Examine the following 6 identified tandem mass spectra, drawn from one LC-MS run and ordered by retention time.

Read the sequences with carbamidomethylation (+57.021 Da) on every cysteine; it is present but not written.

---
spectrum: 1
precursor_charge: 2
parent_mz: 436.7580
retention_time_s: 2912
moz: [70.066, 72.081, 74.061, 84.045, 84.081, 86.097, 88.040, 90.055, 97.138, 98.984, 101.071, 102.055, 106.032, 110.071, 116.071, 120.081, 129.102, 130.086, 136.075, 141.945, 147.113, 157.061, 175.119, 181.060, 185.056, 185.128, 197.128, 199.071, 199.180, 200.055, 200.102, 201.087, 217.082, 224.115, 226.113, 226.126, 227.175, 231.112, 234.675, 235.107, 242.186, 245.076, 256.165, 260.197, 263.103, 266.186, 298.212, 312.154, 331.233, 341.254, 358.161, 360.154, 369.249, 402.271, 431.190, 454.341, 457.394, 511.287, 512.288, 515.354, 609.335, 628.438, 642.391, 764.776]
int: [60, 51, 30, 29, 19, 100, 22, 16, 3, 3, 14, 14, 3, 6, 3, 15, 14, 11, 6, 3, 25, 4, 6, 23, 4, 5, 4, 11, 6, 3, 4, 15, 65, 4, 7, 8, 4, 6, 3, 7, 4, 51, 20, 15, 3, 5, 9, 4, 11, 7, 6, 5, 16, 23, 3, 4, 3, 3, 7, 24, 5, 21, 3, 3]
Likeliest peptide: DELLAAIK
Est. probability: 99%
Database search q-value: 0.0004
Measured neutral mass: 871.501 Da
Residues the ladder does not order: D1-E2
Ions assigned: y1 (147.113), y2 (260.197), y3 (331.233), y4 (402.271), y5 (515.354), y6 (628.438), b2 (245.076), b3 (358.161), y1-H2O (129.102), y1-NH3 (130.086), y2-H2O (242.186), a1 (88.040), a2 (217.082), internal LA (185.128), internal LL-CO (199.180), internal LL (227.175), internal LAA (256.165), internal LLA (298.212), internal LLAA (369.249), imm(E-H2O) (84.045), imm(K-NH3) (84.081), imm(L/I) (86.097), imm(E) (102.055)

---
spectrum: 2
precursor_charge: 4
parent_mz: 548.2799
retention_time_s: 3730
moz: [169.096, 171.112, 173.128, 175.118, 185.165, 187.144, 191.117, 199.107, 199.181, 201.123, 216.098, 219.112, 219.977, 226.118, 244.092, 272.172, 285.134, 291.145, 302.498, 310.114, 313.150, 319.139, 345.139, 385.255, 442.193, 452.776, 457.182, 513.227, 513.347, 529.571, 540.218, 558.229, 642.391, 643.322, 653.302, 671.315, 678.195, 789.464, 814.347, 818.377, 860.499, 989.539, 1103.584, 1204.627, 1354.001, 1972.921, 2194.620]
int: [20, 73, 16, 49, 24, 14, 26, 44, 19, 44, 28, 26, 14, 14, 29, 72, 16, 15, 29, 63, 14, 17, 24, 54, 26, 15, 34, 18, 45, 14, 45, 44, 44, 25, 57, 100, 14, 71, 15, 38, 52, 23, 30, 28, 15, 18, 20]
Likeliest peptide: DGHFTLFAPTNEAFEKLPR
Est. probability: 99%
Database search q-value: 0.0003
Measured neutral mass: 2189.090 Da
Residues the ladder does not order: D1-H3, A8-P9
Ions assigned: y1 (175.118), y2 (272.172), y3 (385.255), y4 (513.347), y5 (642.391), y6 (789.464), y7 (860.499), y8 (989.539), y9 (1103.584), y10 (1204.627), b3 (310.114), b4 (457.182), b5 (558.229), b6 (671.315), b7 (818.377), b5-H2O (540.218), b6-H2O (653.302), a6 (643.322), internal AP (169.096), internal PT-CO (171.112), internal FA-CO (191.117), internal PT (199.107), internal TN (216.098), internal FA (219.112), internal NE (244.092), internal HF (285.134), internal PTN (313.150), internal TNE (345.139), internal PTNE (442.193), internal PTNEA (513.227)

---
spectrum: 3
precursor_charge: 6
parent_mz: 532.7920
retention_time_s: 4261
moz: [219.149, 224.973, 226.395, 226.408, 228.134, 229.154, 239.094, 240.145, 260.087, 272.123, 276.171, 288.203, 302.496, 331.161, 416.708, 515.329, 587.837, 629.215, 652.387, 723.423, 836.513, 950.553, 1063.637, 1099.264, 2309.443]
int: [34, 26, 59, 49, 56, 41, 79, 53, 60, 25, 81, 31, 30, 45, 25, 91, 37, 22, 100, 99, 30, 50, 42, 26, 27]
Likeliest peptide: LSDGVFKPDTFHGLKNLMQLNLAHNILR
Est. probability: 90%
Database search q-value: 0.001
Measured neutral mass: 3190.708 Da
Residues the ladder does not order: L1-Q19, N25-I26, L27-R28
Ions assigned: y2 (288.203), y4 (515.329), y5 (652.387), y6 (723.423), y7 (836.513), y8 (950.553), y9 (1063.637), y10-NH3^2 (587.837), internal SDG (260.087), internal DGV (272.123)

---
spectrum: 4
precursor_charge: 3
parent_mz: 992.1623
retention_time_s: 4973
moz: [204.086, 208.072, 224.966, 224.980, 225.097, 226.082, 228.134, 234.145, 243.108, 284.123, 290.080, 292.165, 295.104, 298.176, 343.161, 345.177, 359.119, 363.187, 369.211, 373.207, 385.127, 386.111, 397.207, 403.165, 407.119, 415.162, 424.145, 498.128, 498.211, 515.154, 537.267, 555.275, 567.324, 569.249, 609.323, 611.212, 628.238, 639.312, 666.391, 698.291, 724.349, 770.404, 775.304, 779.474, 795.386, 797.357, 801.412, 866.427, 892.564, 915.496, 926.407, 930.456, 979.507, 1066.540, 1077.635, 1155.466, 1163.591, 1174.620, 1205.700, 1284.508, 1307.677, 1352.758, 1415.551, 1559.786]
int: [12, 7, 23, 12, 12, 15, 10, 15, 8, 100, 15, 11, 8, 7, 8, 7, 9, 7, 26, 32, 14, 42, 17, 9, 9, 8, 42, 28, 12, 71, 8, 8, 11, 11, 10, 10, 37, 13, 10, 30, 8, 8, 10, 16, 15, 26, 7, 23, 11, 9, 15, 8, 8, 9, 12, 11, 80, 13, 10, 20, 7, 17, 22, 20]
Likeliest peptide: [Gln->pyro-Glu]-QNCELFEQLGEYKFQNALLVRYTK
Est. probability: 99%
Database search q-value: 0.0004
Measured neutral mass: 2973.465 Da
Residues the ladder does not order: Q1-N2, E7-L9, G10-K13, N16-A17, R21-K24
Ions assigned: y4 (567.324), y5 (666.391), y6 (779.474), y7 (892.564), y9 (1077.635), y10 (1205.700), y11 (1352.758), y15^2 (915.496), b2 (226.082), b3 (386.111), b4 (515.154), b5 (628.238), b6 (775.304), b2-H2O (208.072), b4-NH3 (498.128), b5-NH3 (611.212), internal CEL (403.165)
Further peaks fit a co-eluting peptide: SHCIAEVENDEMPADLPSLAADFVESK/3 at m/z 992.12, with b2 (225.097), y2 (234.145), y3 (363.187), b3 (385.127), b4 (498.211), b5 (569.249), y5 (609.323), b6 (698.291), y6 (724.349), y7 (795.386), b7 (797.357), y8 (866.427), b8 (926.407), y9 (979.507), y10 (1066.540), b10 (1155.466), y11 (1163.591), b11 (1284.508), b12 (1415.551), y15 (1559.786)

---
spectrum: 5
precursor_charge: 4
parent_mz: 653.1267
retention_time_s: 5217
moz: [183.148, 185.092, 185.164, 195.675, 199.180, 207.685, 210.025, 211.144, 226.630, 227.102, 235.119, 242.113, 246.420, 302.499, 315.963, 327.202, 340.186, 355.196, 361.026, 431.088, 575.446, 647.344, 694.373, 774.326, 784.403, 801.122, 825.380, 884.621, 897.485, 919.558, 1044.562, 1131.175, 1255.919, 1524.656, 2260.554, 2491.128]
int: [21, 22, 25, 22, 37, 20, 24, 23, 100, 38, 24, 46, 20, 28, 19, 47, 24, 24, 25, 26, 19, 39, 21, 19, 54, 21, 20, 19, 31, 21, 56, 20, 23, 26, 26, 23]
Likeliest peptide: IPSGLPELKYLQIIFLHSNSIAR
Est. probability: 90%
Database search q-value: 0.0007
Measured neutral mass: 2608.478 Da
Residues the ladder does not order: I1-P2, S3-G4, L5-E7, L8-I14, S18-R23
Ions assigned: y6 (647.344), y7 (784.403), y8 (897.485), y9 (1044.562), b2 (211.144), b4 (355.196), b7 (694.373), a2 (183.148), a4 (327.202), internal PSG (242.113), internal LPE (340.186)

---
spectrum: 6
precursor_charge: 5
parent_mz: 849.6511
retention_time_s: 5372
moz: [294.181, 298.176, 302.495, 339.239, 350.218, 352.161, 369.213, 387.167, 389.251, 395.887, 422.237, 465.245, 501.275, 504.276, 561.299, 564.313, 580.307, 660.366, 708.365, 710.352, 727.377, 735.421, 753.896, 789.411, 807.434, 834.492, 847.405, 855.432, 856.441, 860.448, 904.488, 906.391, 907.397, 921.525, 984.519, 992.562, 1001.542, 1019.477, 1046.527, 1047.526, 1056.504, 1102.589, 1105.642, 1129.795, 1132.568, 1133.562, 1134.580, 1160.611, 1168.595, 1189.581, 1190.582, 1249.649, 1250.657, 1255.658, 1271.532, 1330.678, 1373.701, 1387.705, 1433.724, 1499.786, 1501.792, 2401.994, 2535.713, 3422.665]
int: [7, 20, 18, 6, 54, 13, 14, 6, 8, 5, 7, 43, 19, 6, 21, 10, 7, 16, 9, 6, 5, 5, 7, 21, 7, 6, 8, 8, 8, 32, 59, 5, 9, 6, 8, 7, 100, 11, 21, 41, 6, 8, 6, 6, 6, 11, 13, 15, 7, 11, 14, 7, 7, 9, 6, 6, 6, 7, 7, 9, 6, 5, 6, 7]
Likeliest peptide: LHVDPENFRLLGNVLVCVLAHHFGKEFTPPVQAAYQK
Est. probability: 90%
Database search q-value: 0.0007
Measured neutral mass: 4243.219 Da
Residues the ladder does not order: L1-V3, P5-G24, K25-E26, A33-K37
Ions assigned: y5 (580.307), y6 (708.365), y7 (807.434), y8 (904.488), y9 (1001.542), y9^2 (501.275), y10 (1102.589), y11 (1249.649), y13^2 (753.896), b3 (350.218), b4 (465.245), y9-NH3 (984.519), internal PPV (294.181), internal HVD (352.161), internal PPVQ (422.237), internal PPVQAA (564.313), y11 13C (1250.657)

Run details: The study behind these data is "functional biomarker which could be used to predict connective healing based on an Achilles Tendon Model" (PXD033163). The sample comes from Homo sapiens. Sample conditions: material: Achilles tendon biopsy; clinical group: acute Achilles tendon rupture; method: C18 nanoLC, Q Exactive HF, data-dependent HCD. Protease for the digest: trypsin. Fragmentation: HCD.